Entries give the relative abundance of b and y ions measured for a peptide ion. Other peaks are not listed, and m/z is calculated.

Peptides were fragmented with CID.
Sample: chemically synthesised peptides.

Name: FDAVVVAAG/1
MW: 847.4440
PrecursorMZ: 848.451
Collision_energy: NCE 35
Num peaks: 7
416.250 2 y5+
433.208 3 b4+
532.277 12 b5+
586.356 2 y7+
631.345 18 b6+
702.382 33 b7+
773.419 100 b8+

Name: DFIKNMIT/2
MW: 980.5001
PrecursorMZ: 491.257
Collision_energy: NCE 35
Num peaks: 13
233.150 5 y2+
263.103 12 b2+
360.210 2 y6++
375.186 6 b6++
376.187 8 b3+
431.728 100 b7++
433.744 2 y7++
478.233 5 y4+
606.328 15 y5+
618.325 2 b5+
719.412 20 y6+
749.365 28 b6+
862.449 52 b7+

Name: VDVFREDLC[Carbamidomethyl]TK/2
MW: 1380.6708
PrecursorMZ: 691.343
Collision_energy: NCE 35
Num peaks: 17
248.160 6 y2+
408.191 7 y3+
521.275 36 y4+
534.761 3 y8++
584.295 100 y9++
617.341 3 b5+
636.302 6 y5+
641.808 4 y10++
746.383 2 b6+
765.345 3 y6+
861.410 50 b7+
921.446 4 y7+
974.494 17 b8+
1068.514 2 y8+
1134.525 13 b9+
1167.583 1 y9+
1235.573 8 b10+

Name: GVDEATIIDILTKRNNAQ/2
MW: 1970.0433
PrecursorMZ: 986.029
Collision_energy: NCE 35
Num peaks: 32
472.204 2 b5+
529.309 3 y9++
573.251 6 b6+
586.823 4 y10++
602.300 44 y5+
643.365 5 y11++
686.336 13 b7+
699.907 12 y12++
730.395 38 y6+
750.431 16 y13++
763.433 4 b14++
785.949 14 y14++
799.420 8 b8+
820.454 3 b15++
831.443 73 y7+
850.471 49 y15++
877.476 3 b16++
907.984 22 y16++
912.994 5 b17++
914.447 15 b9+
944.527 63 y8+
1027.531 8 b10+
1057.611 66 y9+
1140.615 7 b11+
1172.638 86 y10+
1241.662 5 b12+
1285.722 100 y11+
1369.757 5 b13+
1398.806 16 y12+
1499.854 15 y13+
1570.891 4 y14+
1699.934 1 y15+

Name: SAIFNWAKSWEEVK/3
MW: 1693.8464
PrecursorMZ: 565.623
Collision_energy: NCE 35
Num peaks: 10
272.160 3 b3+
488.759 2 y8++
504.266 1 y4+
581.798 1 y9++
638.820 8 y10++
712.354 56 y11++
725.344 1 b12++
768.896 100 y12++
777.378 1 y6+
804.414 2 y13++

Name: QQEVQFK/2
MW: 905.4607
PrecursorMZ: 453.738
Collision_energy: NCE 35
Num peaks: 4
294.181 41 y2+
422.240 100 y3+
521.308 24 y4+
650.351 29 y5+

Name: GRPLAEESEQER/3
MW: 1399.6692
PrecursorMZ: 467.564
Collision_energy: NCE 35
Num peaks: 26
175.119 7 y1+
214.130 4 b2+
216.614 4 y3++
248.156 11 b5++
281.135 3 y4++
304.162 20 y2+
312.677 49 b6++
324.651 34 y5++
377.198 100 b7++
389.172 19 y6++
420.714 58 b8++
424.267 8 b4+
432.220 42 y3+
453.694 10 y7++
485.235 56 b9++
489.212 2 y8++
495.304 26 b5+
549.265 22 b10++
561.263 31 y4+
594.281 4 y10++
613.786 23 b11++
624.346 32 b6+
648.295 54 y5+
753.389 18 b7+
777.337 14 y6+
840.421 3 b8+

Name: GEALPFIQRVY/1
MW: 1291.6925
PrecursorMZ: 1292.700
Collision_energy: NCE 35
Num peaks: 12
437.251 1 y3+
468.245 1 b5+
565.309 2 y4+
615.314 4 b6+
678.393 4 y5+
728.398 4 b7+
856.456 2 b8+
922.515 11 y7+
1012.557 42 b9+
1035.599 6 y8+
1106.636 100 y9+
1111.626 30 b10+

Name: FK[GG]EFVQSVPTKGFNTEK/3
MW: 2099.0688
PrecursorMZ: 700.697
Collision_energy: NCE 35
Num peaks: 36
276.155 4 y2+
333.666 2 b4++
377.203 2 y3+
383.200 2 b5++
390.214 17 b2+
412.219 4 y7++
447.229 4 b6++
462.743 3 y8++
490.745 5 b7++
491.246 5 y4+
511.269 46 y9++
519.256 15 b3+
540.280 1 b8++
560.803 5 y10++
604.320 9 y11++
638.314 4 y5+
639.330 2 b10++
666.325 11 b4+
668.349 17 y12++
695.336 4 y6+
717.883 18 y13++
765.393 18 b5+
791.417 42 y14++
805.422 2 b13++
823.431 8 y7+
855.938 91 y15++
862.444 1 b14++
893.452 9 b6+
912.968 1 b15++
924.479 7 y8+
977.489 15 b16++
980.484 11 b7+
1021.531 100 y9+
1079.552 18 b8+
1120.600 3 y10+
1207.632 5 y11+

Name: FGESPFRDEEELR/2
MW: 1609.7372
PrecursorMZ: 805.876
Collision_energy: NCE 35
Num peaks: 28
288.203 32 y2+
334.140 2 b3+
417.246 13 y3+
421.172 3 b4+
468.714 2 b8++
473.733 2 y7++
518.225 2 b5+
546.288 17 y4+
547.267 9 y8++
595.794 5 y9++
597.757 5 b10++
639.310 100 y10++
662.278 4 b11++
665.293 2 b6+
675.331 34 y5+
703.831 5 y11++
718.820 2 b12++
732.342 8 y12++
790.358 20 y6+
821.394 5 b7+
936.421 37 b8+
946.459 1 y7+
1065.464 16 b9+
1093.527 2 y8+
1194.506 20 b10+
1323.549 59 b11+
1436.633 15 b12+
1463.676 2 y12+

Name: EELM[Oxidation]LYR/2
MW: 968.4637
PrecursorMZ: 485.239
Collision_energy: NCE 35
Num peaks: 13
175.119 38 y1+
259.092 5 b2+
299.655 2 y4++
338.182 80 y2+
356.197 40 y5++
372.177 2 b3+
420.718 3 y6++
451.266 100 y3+
519.212 3 b4+
598.302 35 y4+
632.296 3 b5+
711.386 16 y5+
795.359 5 b6+

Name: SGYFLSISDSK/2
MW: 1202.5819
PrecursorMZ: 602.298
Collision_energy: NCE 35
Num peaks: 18
234.145 9 y2+
308.124 26 b3+
349.172 17 y3+
436.204 35 y4+
455.193 21 b4+
530.271 32 y9++
549.288 21 y5+
558.782 1 y10++
568.277 51 b5+
636.320 100 y6+
655.309 10 b6+
749.404 66 y7+
768.393 7 b7+
855.425 9 b8+
896.472 59 y8+
970.452 7 b9+
1057.484 2 b10+
1059.536 5 y9+

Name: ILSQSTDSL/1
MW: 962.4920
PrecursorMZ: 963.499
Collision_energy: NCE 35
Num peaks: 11
314.207 3 b3+
435.209 2 y4+
442.266 15 b4+
522.241 13 y5+
529.298 15 b5+
630.346 11 b6+
650.299 25 y6+
737.331 81 y7+
745.373 100 b7+
832.405 64 b8+
850.415 8 y8+